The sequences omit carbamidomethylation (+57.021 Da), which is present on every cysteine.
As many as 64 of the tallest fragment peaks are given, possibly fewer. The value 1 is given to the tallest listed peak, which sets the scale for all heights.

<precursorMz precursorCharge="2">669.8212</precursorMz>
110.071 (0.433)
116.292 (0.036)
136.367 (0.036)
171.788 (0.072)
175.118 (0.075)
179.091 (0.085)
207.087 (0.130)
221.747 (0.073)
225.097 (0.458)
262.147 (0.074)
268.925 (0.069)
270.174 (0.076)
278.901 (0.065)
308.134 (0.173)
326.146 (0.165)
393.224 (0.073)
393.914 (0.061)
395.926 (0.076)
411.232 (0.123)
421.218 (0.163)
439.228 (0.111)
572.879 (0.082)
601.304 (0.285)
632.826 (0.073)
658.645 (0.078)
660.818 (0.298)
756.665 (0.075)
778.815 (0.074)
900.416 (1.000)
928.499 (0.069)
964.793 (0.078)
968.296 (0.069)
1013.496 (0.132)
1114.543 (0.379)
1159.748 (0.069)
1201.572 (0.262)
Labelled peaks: 110.071 (imm. H), 175.118 (y(1)), 207.087 (b(2)-H2O), 225.097 (b(2)), 262.147 (y(2)), 308.134 (b(3)-H2O), 326.146 (b(3)), 411.232 (a(4)), 421.218 (b(4)-H2O), 439.228 (b(4)), 601.304 (y(5)), 660.818 (precursor-H2O++), 900.416 (y(8)), 1013.496 (y(9)), 1114.543 (y(10)), 1201.572 (y(11))
Shortlist: {"HSTIPSDTHTSR": "firm"}
Formula: C54H87N19O21
Mass error: -3.4 ppm
Matched intensity: 75%
Bond coverage: 7 of 11
Neutral mass: 1337.628 Da

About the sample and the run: Sample conditions: run type: standard. These are HCD spectra. No biological sample was used; the peptides were synthesised.